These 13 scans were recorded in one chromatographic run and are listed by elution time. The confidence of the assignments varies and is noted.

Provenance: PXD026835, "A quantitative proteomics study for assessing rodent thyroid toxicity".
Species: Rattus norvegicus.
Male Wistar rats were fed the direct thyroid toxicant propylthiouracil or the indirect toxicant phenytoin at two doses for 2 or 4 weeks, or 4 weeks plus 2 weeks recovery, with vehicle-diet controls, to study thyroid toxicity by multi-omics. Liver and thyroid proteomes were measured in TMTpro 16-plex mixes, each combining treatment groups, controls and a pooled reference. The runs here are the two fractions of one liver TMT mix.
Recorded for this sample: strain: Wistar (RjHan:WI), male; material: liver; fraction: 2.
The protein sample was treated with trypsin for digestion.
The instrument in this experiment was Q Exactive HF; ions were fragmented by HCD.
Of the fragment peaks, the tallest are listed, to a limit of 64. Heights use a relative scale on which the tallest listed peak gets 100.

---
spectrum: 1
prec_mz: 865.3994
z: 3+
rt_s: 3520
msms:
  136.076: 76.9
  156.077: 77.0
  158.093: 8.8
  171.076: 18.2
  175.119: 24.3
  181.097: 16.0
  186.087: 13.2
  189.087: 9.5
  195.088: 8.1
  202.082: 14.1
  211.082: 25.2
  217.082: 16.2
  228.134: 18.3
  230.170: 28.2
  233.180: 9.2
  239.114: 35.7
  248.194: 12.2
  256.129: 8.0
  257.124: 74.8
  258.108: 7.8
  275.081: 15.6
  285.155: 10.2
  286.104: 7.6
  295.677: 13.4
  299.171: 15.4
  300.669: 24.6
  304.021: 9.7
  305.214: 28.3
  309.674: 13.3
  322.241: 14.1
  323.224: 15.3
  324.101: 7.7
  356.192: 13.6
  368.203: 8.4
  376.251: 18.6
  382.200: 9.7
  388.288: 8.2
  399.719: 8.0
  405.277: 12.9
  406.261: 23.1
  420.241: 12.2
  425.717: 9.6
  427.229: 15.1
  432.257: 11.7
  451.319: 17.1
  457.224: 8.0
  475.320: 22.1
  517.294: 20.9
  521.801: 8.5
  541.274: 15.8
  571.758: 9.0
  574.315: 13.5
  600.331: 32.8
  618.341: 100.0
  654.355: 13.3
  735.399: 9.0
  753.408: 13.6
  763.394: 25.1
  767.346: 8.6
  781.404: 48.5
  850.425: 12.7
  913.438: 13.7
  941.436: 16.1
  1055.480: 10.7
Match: [+304.2071]-M[+15.9949]ETYC[+57.0215]NSGSTDTSSVINAVTH (70%)
Fragment assignments: 156.077: y1, 257.124: y2, 356.192: y3, 427.229: y4, 541.274: y5, 654.355: y6, 239.114: y2-H2O, 517.294: b2-CH4SO, 618.341: b3-CH4SO, 781.404: b4-CH4SO, 941.436: b5-CH4SO, 1055.480: b6-CH4SO, 285.155: NAV internal, 299.171: INA internal, 136.076: imm Y, 305.214: cleaved tag

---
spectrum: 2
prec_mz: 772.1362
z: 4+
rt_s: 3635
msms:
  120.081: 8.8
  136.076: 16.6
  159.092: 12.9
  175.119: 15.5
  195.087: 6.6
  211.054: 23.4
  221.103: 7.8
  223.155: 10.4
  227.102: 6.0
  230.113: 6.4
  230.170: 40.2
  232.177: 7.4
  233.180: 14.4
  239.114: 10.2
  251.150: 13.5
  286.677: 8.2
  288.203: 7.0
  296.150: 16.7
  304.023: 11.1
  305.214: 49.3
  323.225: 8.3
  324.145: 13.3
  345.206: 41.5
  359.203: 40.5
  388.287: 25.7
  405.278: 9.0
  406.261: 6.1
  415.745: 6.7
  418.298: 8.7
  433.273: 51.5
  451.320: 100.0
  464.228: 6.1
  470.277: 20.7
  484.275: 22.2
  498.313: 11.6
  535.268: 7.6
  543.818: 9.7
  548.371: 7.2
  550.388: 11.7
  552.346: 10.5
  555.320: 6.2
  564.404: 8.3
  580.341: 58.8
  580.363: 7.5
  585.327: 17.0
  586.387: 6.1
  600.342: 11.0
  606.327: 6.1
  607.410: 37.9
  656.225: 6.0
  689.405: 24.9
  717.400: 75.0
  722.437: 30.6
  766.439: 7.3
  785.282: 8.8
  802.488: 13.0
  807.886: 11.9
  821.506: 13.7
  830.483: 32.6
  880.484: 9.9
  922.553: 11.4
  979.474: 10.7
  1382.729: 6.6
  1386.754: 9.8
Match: [+304.2071]-QFHLHWGSSDDHGSEHTVDGVK[+304.2071] with an M+2 precursor (99%)
Chemical formula: C123[13C]14H201N35[15N]4O42; Organism: Rattus norvegicus
Fragment assignments: 451.320: y1, 550.388: y2, 607.410: y3, 722.437: y4, 821.506: y5, 922.553: y6, 433.273: b1, 580.341: b2, 717.400: b3, 359.203: b3^2, 830.483: b4, 415.745: b4^2, 484.275: b5^2, 807.886: b11^2, 405.278: a1, 552.346: a2, 689.405: a3, 802.488: a4, 195.087: HG internal, 221.103: HT-H2O internal, 223.155: HL-CO internal, 239.114: HT internal, 251.150: HL internal, 296.150: HW-CO internal, 324.145: HW internal, 120.081: imm F, 159.092: imm W, 305.214: cleaved tag

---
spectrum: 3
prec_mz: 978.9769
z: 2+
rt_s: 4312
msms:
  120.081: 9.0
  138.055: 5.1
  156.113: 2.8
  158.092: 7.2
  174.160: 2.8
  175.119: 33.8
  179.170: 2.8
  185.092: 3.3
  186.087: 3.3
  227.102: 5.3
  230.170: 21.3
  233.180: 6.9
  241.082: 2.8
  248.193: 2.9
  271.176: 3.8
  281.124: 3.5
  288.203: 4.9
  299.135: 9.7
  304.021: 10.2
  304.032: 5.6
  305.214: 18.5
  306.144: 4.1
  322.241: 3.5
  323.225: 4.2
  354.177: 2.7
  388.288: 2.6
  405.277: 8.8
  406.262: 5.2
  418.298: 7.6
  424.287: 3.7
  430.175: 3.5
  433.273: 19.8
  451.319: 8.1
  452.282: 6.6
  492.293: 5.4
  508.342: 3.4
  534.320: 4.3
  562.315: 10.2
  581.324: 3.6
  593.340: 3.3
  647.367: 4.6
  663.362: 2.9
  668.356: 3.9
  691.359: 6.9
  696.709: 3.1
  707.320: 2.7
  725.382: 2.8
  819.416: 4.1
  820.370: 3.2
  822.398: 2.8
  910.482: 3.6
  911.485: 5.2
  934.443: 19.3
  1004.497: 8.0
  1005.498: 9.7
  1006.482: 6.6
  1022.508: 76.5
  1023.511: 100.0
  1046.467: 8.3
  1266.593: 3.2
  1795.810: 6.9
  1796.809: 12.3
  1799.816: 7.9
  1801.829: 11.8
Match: [+304.2071]-QEEQDPSNMTGFLR with an M+1 precursor (99%)
Chemical formula: C76[13C]7H131N21[15N]2O29S; Organism: Rattus norvegicus
Fragment assignments: 175.119: y1, 288.203: y2, 492.293: y4, 593.340: y5, 1022.508: y9, 433.273: b1, 562.315: b2, 691.359: b3, 819.416: b4, 934.443: b5, 158.092: y1-NH3, 271.176: y2-NH3, 1004.497: y9-H2O, 405.277: a1, 534.320: a2, 663.362: a3, 185.092: PS internal, 281.124: PSN-H2O internal, 299.135: PSN internal, 306.144: TGF internal, 430.175: PSNM internal, 120.081: imm F, 305.214: cleaved tag, 1005.498: y9-H2O iso1, 1023.511: y9 iso1

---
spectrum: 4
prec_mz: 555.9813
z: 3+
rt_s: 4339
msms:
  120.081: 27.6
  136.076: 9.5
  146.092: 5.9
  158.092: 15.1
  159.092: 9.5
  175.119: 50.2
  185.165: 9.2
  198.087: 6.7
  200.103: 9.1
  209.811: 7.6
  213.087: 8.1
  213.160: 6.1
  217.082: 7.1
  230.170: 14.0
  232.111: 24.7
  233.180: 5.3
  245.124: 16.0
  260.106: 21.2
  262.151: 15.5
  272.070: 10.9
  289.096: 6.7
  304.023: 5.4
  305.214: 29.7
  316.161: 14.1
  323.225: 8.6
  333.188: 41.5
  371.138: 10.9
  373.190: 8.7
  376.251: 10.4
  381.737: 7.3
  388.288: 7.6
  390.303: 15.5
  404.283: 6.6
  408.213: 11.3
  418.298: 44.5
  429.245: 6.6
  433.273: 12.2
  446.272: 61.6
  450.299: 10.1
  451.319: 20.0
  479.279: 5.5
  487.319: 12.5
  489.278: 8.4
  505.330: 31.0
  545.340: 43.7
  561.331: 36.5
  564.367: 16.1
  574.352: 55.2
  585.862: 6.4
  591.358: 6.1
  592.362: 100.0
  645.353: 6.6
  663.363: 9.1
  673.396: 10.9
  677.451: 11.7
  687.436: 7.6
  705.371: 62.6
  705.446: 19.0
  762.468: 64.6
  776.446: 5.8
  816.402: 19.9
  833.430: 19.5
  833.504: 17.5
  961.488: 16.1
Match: [+304.2071]-LSSLGAQC[+57.0215]VIASR (99%)
Chemical formula: C64[13C]7H125N19[15N]2O22S; Organism: Rattus norvegicus
Fragment assignments: 175.119: y1, 262.151: y2, 333.188: y3, 446.272: y4, 545.340: y5, 705.371: y6, 833.430: y7, 961.488: y9, 418.298: b1, 505.330: b2, 592.362: b3, 705.446: b4, 762.468: b5, 833.504: b6, 158.092: y1-NH3, 245.124: y2-NH3, 316.161: y3-NH3, 429.245: y4-NH3, 816.402: y7-NH3, 408.213: y7-H2O^2, 487.319: b2-H2O, 574.352: b3-H2O, 687.436: b4-H2O, 390.303: a1, 564.367: a3, 677.451: a4, 185.165: VI-CO internal, 200.103: AQ internal, 213.160: VI internal, 232.111: C[+57.0215]V-CO internal, 260.106: C[+57.0215]V internal, 289.096: QC[+57.0215] internal, 373.190: C[+57.0215]VI internal, 305.214: cleaved tag

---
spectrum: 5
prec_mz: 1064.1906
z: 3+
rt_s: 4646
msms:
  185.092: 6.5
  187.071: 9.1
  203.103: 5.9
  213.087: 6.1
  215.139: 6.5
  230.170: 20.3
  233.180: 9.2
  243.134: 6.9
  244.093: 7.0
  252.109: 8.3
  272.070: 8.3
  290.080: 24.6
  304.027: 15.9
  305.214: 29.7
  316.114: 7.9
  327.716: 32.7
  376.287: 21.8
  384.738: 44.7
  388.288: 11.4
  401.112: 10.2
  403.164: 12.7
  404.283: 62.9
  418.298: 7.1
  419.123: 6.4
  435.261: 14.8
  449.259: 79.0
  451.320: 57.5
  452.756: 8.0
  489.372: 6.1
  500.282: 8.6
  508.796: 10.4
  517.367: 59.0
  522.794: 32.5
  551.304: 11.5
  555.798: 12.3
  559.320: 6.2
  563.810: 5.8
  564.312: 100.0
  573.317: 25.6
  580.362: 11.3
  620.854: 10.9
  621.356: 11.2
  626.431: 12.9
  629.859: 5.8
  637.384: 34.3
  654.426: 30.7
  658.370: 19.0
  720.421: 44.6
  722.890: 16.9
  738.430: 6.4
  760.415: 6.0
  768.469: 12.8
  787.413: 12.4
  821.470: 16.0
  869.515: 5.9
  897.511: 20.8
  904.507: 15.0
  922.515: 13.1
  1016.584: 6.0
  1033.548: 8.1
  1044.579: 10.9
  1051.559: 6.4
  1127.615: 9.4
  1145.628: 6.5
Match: [+304.2071]-VLSNEPAASAAEEEVEDDALVRASTLEA (35%); alternatively [+304.2071]-VLDC[+57.0215]C[+57.0215]HSFC[+57.0215]VEC[+57.0215]LAHLSLVSPARR (15%)
More than one peptide fits the precursor and some of the fragments.
Fragment assignments (best match): 1145.628: y11, 573.317: y11^2, 404.283: b1, 517.367: b2, 1127.615: y11-H2O, 564.312: y11-H2O^2, 376.287: a1, 489.372: a2, 305.214: cleaved tag

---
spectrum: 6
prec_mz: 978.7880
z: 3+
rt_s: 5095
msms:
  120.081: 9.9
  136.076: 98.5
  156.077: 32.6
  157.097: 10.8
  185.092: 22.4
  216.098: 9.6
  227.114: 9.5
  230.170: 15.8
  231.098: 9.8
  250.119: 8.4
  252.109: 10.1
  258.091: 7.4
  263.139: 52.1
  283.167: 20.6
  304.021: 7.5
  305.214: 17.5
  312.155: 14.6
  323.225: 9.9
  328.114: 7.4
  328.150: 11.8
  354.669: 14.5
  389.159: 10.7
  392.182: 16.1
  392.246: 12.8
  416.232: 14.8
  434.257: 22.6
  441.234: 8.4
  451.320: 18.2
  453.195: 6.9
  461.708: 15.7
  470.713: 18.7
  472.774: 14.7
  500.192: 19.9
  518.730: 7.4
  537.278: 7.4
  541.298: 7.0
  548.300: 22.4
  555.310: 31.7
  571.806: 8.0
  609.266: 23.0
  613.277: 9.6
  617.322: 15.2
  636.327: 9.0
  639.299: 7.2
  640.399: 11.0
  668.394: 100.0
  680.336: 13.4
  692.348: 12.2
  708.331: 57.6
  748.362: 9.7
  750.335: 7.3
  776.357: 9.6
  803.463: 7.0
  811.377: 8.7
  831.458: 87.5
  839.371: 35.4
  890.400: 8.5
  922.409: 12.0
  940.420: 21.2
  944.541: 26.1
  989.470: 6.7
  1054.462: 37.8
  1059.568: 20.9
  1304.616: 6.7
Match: [+304.2071]-ENC[+57.0215]MTNYTTIPTEIM[+15.9949]DHNVSPF (80%)
Fragment assignments: 263.139: y2, 434.257: b1, 548.300: b2, 708.331: b3, 839.371: b4, 940.420: b5, 1054.462: b6, 922.409: b5-H2O, 680.336: a3, 811.377: a4, 328.150: PTE internal, 441.234: IPTE internal, 120.081: imm F, 136.076: imm Y, 305.214: cleaved tag

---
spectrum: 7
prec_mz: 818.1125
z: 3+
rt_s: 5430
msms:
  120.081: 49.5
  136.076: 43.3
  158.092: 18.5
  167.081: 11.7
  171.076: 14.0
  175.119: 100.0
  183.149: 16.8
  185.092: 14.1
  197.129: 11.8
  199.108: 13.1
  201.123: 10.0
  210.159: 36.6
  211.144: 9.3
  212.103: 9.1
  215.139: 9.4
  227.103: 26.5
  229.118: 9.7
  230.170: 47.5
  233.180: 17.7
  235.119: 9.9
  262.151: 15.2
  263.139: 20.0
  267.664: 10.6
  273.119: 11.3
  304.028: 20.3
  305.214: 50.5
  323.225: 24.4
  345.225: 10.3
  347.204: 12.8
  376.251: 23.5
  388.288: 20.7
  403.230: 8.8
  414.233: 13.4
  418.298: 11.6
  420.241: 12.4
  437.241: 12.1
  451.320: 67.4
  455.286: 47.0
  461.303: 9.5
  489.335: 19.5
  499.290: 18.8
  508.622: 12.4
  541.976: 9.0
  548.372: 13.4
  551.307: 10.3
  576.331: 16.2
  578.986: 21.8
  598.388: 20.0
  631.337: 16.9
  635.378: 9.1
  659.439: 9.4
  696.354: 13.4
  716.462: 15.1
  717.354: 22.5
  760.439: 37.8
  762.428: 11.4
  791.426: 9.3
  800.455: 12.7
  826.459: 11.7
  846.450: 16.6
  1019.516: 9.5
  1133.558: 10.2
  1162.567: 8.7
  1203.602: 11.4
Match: [+304.2071]-K[+304.2071]GDVYFNSGDLLMIDR with an M+1 precursor (85%)
Chemical formula: C97[13C]14H177N23[15N]4O32S
Fragment assignments: 175.119: y1, 403.230: y3, 760.439: y6, 1019.516: y9, 1133.558: y10, 455.286: b3^2, 846.450: b10^2, 158.092: y1-NH3, 273.119: y2-NH3, 120.081: imm F, 136.076: imm Y, 305.214: cleaved tag

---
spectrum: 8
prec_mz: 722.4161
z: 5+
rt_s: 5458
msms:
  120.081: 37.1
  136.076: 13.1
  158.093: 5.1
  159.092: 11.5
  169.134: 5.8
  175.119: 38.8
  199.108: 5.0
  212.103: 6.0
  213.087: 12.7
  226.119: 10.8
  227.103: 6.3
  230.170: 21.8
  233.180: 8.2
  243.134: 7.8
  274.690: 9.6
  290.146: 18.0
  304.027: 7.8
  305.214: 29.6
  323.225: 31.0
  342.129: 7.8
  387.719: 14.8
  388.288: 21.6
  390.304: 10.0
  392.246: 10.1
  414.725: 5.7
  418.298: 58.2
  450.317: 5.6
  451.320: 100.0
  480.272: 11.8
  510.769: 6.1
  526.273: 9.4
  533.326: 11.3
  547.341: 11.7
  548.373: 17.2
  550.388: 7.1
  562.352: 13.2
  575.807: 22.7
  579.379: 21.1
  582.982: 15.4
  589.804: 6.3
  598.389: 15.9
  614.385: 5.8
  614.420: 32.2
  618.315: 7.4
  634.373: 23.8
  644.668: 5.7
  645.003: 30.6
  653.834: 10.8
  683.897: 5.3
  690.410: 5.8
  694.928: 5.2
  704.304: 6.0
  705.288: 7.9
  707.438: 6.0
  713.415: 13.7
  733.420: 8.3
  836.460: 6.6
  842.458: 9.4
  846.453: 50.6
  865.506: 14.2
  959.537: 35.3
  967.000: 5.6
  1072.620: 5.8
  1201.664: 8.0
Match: [+304.2071]-IPVPEDK[+304.2071]YTALVDAEEK[+304.2071]EDVK[+304.2071] with an M+3 precursor (60%)
Fragment assignments: 451.320: y1, 550.388: y2, 418.298: b1, 614.420: b3, 390.304: a1, 342.129: PED internal, 136.076: imm Y, 305.214: cleaved tag

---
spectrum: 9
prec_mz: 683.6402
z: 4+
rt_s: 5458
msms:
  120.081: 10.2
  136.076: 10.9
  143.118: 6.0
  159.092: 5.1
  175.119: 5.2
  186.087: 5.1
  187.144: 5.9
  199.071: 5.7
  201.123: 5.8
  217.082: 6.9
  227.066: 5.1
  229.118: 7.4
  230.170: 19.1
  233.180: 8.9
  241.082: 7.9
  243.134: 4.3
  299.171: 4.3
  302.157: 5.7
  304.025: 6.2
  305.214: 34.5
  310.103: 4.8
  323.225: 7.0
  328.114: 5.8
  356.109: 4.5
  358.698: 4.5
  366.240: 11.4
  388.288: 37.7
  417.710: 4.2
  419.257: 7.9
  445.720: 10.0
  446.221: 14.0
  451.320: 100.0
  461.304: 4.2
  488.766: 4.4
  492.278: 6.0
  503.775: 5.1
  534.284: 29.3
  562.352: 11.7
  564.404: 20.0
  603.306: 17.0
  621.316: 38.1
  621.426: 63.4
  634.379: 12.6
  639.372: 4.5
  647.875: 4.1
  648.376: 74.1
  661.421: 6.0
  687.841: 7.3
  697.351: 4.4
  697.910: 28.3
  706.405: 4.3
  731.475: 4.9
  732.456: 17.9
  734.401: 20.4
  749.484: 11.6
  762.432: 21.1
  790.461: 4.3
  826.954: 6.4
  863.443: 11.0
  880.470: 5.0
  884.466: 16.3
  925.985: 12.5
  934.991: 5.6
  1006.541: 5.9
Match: [+304.2071]-NDSLEK[+304.2071]VEEDTLQGLK[+304.2071] with an M+1 precursor (99%)
Chemical formula: C100[13C]21H203N23[15N]6O40; Organism: Rattus norvegicus
Fragment assignments: 451.320: y1, 564.404: y2, 621.426: y3, 749.484: y4, 419.257: b1, 534.284: b2, 621.316: b3, 734.401: b4, 863.443: b5, 648.376: b6^2, 697.910: b7^2, 762.432: b8^2, 826.954: b9^2, 884.466: b10^2, 934.991: b11^2, 731.475: y4-H2O, 732.456: y4-NH3, 603.306: b3-H2O, 639.372: b6-H2O^2, 925.985: b11-H2O^2, 706.405: a4, 186.087: QG internal, 199.071: DT-H2O internal, 201.123: SL internal, 217.082: DT internal, 229.118: VE internal, 243.134: LE internal, 299.171: LQG internal, 562.352: EK[+304.2071] internal, 661.421: EK[+304.2071]V internal, 790.461: EK[+304.2071]VE internal, 305.214: cleaved tag

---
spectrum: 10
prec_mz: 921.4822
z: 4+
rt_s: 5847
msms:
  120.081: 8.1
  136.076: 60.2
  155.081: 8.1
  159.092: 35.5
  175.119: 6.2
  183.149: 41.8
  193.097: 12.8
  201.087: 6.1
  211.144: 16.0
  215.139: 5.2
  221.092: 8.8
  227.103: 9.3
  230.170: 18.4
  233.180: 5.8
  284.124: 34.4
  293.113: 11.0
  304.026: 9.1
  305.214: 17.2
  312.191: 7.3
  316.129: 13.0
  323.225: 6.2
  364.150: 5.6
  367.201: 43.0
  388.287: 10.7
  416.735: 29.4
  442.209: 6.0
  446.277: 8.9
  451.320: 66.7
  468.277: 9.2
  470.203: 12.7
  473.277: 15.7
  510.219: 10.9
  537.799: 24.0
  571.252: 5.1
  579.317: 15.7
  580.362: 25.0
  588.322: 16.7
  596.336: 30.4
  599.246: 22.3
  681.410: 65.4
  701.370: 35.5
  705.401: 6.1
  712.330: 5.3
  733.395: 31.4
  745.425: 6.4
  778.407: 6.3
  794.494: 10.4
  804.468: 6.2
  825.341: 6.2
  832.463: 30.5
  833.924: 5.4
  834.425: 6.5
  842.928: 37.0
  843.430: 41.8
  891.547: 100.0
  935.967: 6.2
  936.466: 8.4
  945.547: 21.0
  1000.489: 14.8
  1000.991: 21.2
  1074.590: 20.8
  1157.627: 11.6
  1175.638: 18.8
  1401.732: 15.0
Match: [+304.2071]-YQHVIETPEPGEWELSGYEAAVPITEK[+304.2071] with an M+2 precursor (99%)
Chemical formula: C156[13C]14H256N34[15N]4O52; Organism: Rattus norvegicus
Fragment assignments: 451.320: y1, 580.362: y2, 681.410: y3, 794.494: y4, 891.547: y5, 446.277: y5^2, 468.277: b1, 596.336: b2, 733.395: b3, 367.201: b3^2, 832.463: b4, 416.735: b4^2, 945.547: b5, 473.277: b5^2, 1074.590: b6, 537.799: b6^2, 1175.638: b7, 588.322: b7^2, 1401.732: b9, 701.370: b9^2, 778.407: b11^2, 842.928: b12^2, 935.967: b13^2, 1000.489: b14^2, 1157.627: b7-H2O, 833.924: b12-H2O^2, 705.401: a3, 804.468: a4, 155.081: PG internal, 183.149: PI-CO internal, 193.097: GY-CO internal, 201.087: EA internal, 211.144: PI internal, 215.139: IT internal, 221.092: GY internal, 227.103: PE internal, 284.124: EPG internal, 293.113: YE internal, 312.191: PIT internal, 316.129: EW internal, 364.150: YEA internal, 470.203: PGEW internal, 510.219: PEPGE internal, 599.246: PGEWE internal, 712.330: PGEWEL internal, 136.076: imm Y, 159.092: imm W, 305.214: cleaved tag, 834.425: b12-H2O^2 iso1, 843.430: b12^2 iso1, 936.466: b13^2 iso1, 1000.991: b14^2 iso1

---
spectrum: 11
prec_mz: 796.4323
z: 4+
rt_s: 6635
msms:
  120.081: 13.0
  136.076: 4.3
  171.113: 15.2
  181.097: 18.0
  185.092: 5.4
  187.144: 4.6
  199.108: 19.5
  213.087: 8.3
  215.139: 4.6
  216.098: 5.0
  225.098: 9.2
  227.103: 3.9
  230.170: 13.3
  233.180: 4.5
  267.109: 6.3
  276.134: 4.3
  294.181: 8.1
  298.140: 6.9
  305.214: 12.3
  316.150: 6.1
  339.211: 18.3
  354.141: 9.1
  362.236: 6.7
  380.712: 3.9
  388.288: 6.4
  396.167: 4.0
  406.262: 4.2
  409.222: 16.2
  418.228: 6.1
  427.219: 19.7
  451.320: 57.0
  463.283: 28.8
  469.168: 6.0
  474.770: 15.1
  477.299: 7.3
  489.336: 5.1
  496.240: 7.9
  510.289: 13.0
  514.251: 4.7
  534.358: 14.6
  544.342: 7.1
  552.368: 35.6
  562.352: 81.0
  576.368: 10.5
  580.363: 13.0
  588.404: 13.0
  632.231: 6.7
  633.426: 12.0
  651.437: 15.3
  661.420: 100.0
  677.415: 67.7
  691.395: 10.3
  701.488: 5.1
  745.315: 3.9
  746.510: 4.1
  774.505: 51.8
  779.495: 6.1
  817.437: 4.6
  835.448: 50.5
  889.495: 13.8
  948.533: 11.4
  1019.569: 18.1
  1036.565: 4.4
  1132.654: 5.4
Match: [+304.2071]-GTVVIPTLDSLLYDSHEFPDPEK[+304.2071] with an M+2 precursor (90%)
Chemical formula: C133[13C]14H228N28[15N]4O45; Organism: Rattus norvegicus
Fragment assignments: 451.320: y1, 580.363: y2, 677.415: y3, 339.211: y3^2, 889.495: y5, 1036.565: y6, 362.236: b1, 463.283: b2, 562.352: b3, 661.420: b4, 774.505: b5, 544.342: b3-H2O, 534.358: a3, 633.426: a4, 746.510: a5, 171.113: PT-CO internal, 181.097: PT-H2O internal, 185.092: PD-CO internal, 187.144: TL-CO internal, 199.108: PT internal, 213.087: PD internal, 215.139: TL internal, 225.098: SH internal, 227.103: PE internal, 267.109: HE internal, 298.140: LDS-H2O internal, 316.150: LDS internal, 354.141: SHE internal, 427.219: PTLD internal, 469.168: DSHE internal, 514.251: PTLDS internal, 120.081: imm F, 136.076: imm Y, 305.214: cleaved tag

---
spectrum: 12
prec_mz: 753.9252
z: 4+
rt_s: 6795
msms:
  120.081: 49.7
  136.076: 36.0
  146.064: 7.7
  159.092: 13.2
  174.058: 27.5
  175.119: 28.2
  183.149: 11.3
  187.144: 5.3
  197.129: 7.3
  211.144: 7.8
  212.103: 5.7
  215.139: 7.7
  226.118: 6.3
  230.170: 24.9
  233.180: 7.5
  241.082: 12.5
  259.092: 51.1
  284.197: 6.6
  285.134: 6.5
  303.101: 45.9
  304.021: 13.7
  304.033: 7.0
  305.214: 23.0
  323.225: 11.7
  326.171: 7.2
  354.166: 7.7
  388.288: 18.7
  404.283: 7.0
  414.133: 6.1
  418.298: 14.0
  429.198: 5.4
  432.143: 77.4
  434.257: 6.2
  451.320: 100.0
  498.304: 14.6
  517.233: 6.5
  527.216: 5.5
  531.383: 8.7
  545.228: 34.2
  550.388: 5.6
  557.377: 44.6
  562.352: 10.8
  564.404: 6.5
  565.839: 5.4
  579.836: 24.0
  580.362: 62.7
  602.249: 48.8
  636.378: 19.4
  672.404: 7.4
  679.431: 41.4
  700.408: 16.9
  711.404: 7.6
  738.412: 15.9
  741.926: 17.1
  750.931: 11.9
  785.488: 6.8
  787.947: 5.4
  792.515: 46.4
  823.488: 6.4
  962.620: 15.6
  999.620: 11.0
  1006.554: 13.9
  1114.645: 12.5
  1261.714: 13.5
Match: [+304.2071]-EK[+304.2071]EYLQTLHFDTLLDGVILR with an M+1 precursor (85%)
Chemical formula: C126[13C]14H225N29[15N]4O39; Organism: Rattus norvegicus
Fragment assignments: 175.119: y1, 557.377: y5, 672.404: y6, 785.488: y7, 999.620: y9, 1114.645: y10, 1261.714: y11, 434.257: b1, 498.304: b3^2, 579.836: b4^2, 636.378: b5^2, 700.408: b6^2, 750.931: b7^2, 741.926: b7-H2O^2, 120.081: imm F, 136.076: imm Y, 305.214: cleaved tag

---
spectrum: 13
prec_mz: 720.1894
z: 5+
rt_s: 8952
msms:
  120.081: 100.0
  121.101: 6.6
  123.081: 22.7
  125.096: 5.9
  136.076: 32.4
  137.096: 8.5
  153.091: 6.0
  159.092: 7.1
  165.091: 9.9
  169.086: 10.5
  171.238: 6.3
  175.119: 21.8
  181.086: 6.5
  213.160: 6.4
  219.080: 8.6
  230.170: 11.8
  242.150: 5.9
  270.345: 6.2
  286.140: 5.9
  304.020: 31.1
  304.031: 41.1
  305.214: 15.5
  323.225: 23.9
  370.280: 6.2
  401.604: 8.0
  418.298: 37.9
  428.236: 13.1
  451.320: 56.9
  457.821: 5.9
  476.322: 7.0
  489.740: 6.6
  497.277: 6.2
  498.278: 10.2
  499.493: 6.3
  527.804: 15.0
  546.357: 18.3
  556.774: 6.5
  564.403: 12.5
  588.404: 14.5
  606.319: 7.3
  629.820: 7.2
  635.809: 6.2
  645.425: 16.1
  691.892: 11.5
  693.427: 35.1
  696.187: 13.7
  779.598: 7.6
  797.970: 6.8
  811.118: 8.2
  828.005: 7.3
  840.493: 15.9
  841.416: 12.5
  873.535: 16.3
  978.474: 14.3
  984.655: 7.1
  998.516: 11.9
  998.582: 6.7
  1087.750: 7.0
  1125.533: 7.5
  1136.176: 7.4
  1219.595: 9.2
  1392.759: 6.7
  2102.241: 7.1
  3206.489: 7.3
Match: [+304.2071]-LLGGLDMLILNHITQTTMSLFHDDIHSVR with an M+2 precursor (90%)
Chemical formula: C153[13C]7H261N41[15N]2O46S2
Fragment assignments: 175.119: y1, 498.278: y4, 841.416: y7, 978.474: y8, 489.740: y8^2, 418.298: b1, 588.404: b3, 645.425: b4, 873.535: b6, 797.970: b12^2, 286.140: GLD internal, 120.081: imm F, 305.214: cleaved tag